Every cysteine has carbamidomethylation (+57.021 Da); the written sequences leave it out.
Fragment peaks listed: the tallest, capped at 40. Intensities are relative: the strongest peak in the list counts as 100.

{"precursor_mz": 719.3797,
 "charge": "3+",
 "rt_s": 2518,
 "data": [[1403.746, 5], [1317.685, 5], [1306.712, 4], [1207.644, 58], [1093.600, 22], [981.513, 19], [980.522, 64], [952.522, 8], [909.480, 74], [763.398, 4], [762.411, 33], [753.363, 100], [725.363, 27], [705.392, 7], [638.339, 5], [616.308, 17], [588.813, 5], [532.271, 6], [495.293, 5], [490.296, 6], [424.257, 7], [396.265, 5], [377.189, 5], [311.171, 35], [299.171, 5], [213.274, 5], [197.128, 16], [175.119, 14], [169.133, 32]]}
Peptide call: DRVTSGHPVNLAFGTNTTLR
Estimated confidence: very high
Molecular formula: C92H150N30O30
Share of listed intensity explained: 87%
Precursor neutral mass: 2155.117 Da
Annotation: b7 753.363, y8 909.480, y9 980.522, y11 1207.644, internal PVN 311.171, y7 762.411, internal PV-28 169.133, y10 1093.600, b6 616.308, internal PV 197.128, y1 175.119, y6 705.392, internal PVNL 424.257, b10^2+ 532.271, y4 490.296, y13 1403.746, internal PVNLA 495.293, internal NLA 299.171, b11^2+ 588.813, b7^2+ 377.189, y12 1306.712

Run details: Material from Microbacterium sp. was analysed. Conditions of this sample: strain: HG3. Protease for the digest: trypsin. Acquisition was done on Q Exactive HF.